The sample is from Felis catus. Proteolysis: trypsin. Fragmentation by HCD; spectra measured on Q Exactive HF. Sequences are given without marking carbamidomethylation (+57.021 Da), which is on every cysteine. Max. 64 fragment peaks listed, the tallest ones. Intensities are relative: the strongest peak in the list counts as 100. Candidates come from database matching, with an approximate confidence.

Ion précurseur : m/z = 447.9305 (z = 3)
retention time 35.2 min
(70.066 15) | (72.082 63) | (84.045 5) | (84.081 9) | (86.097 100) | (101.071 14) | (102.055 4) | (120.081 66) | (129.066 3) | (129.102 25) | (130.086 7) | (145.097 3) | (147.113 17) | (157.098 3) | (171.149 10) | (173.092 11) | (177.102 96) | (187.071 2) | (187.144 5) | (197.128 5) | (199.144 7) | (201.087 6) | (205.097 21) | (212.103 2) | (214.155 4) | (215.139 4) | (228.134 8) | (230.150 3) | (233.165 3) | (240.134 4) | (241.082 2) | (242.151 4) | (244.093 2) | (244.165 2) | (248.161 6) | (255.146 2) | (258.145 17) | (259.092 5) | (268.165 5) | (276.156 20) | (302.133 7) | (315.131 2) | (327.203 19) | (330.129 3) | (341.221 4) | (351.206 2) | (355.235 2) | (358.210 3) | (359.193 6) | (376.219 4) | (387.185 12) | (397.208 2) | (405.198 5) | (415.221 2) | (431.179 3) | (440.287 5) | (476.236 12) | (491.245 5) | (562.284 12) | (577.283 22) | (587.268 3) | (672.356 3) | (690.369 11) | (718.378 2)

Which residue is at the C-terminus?
Lysine [K].

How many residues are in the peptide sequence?
13 residues long.

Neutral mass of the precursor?
1340.770 Da, the result of (m/z minus 1.00728) times 3.

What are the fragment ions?
  147.113 y1 +K
  248.161 y2 +T
  376.219 y3 +Q
  491.245 y4 +D
  562.284 y5 +A
  718.378 y7 +GV
  199.144 b2 +VV
  327.203 b3 +Q
  440.287 b4 +L
  129.102 y1-H2O
  130.086 y1-NH3
  230.150 y2-H2O
  358.210 y3-H2O
  359.193 y3-NH3
  171.149 a2
  228.134 int. AGV
  242.151 int. LAG
  315.131 int. ADQ
  341.221 int. VQL
  355.235 int. QLL
  72.082 imm V
  84.045 imm Q-NH3
  84.081 imm K-NH3
  86.097 imm L/I
  101.071 imm Q

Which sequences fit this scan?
{"VVQLLAGVADQTK": "very high, 99%"}
Likely also present: GFLTAEEK (2+, m/z 447.73): b2 205.097, y2 276.156, y3 405.198, y4 476.236, y5 577.283, y6 690.369